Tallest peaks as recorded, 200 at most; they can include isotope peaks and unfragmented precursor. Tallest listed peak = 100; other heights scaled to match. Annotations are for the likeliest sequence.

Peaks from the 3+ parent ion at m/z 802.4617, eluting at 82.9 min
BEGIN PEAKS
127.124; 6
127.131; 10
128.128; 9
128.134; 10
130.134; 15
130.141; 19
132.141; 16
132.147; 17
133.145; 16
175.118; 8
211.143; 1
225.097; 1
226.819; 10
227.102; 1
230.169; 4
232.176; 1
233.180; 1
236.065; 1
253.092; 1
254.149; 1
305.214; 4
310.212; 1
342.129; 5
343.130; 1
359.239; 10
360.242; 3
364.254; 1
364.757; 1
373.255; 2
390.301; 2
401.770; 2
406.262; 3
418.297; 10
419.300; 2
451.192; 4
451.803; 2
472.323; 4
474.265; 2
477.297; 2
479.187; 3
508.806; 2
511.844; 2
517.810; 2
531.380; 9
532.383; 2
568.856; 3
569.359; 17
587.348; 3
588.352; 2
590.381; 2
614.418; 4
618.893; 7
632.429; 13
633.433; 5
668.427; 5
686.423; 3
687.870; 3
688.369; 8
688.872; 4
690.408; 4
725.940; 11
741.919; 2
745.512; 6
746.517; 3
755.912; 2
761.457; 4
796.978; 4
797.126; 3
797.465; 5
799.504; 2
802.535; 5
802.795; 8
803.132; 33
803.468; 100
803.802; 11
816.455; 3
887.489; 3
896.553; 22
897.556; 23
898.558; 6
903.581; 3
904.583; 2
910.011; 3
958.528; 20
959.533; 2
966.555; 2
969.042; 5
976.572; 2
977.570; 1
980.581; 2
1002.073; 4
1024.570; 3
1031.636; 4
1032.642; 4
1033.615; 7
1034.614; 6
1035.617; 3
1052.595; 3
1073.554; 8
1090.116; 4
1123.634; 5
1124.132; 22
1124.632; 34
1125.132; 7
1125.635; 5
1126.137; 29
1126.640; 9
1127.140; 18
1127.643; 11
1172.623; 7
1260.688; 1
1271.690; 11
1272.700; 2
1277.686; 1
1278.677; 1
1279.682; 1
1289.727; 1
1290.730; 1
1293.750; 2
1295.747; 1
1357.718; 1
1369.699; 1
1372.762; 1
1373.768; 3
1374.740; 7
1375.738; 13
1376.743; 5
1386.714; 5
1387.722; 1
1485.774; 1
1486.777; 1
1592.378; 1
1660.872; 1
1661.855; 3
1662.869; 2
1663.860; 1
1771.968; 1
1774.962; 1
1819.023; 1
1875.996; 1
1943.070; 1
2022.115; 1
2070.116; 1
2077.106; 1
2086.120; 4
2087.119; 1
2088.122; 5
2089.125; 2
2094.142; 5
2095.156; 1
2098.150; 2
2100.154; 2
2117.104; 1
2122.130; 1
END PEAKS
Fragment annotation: 175.118 [y1 +R] | 359.239 [y3 +IA] | 474.265 [y4 +D] | 587.348 [y5 +L] | 686.423 [y6 +V] | 799.504 [y7 +I] | 896.553 [y8 +P] | 1033.615 [y9 +H] | 1277.686 [y11 +ED] | 1374.740 [y12 +P] | 687.870 [y12²⁺] | 1660.872 [y15 +GTQ] | 418.297 [b1 +(+304.21)-I] | 531.380 [b2 +I] | 632.429 [b3 +T] | 745.512 [b4 +I] | 903.581 [b6 +GT] | 1031.636 [b7 +Q] | 1372.762 [b10 +PED] | 1819.023 [b14] | 910.011 [b14²⁺] | 966.555 [b15²⁺ +L] | 1357.718 [y12-NH3] | 1485.774 [y13-NH3] | 614.418 [b3-H2O] | 390.301 [a1] | 310.212 [int(PIV)] | 342.129 [int(PED)] | 479.187 [int(PEDH)] | 305.214 [tag ion] | 127.124 [tag reporter] | 127.131 [tag reporter] | 128.128 [tag reporter] | 128.134 [tag reporter] | 130.134 [tag reporter] | 130.141 [tag reporter] | 132.141 [tag reporter] | 132.147 [tag reporter] | 133.145 [tag reporter] | 343.130 [int(PED)+i] | 360.242 [y3+i] | 419.300 [b1+i] | 532.383 [b2+i] | 588.352 [y5+i] | 633.433 [b3+i] | 746.517 [b4+i] | 897.556 [y8+i] | 898.558 [y8+2i] | 904.583 [b6+i] | 1032.642 [b7+i] | 1034.614 [y9+i] | 1035.617 [y9+2i]
First choice: (+304.21)-IITIGTQPEDHPIVLDIAR - 0.99
Modifications: a TMTpro tag on the N-terminus | Elemental formula: C102[13C]7H182N26[15N]2O32 | Error: -0.7 ppm | Share of listed intensity explained: 36% | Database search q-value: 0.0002 | Organism: Bdellovibrio bacteriovorus | Neutral mass: 2404.363 Da

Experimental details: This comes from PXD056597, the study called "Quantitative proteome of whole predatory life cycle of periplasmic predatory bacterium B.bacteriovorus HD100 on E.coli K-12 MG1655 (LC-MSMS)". The sample originates from Bdellovibrio bacteriovorus HD100. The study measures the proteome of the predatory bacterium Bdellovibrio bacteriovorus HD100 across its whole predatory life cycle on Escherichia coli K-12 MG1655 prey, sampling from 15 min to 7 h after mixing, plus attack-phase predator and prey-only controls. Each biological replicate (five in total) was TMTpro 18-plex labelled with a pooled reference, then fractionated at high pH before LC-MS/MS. Conditions of this sample: strain: HD100 and K-12 MG1655; material: cell pellet; genotype: wild type; medium: Ca/HEPES buffer. enzyme=trypsin. Acquisition was done on Orbitrap Fusion Lumos.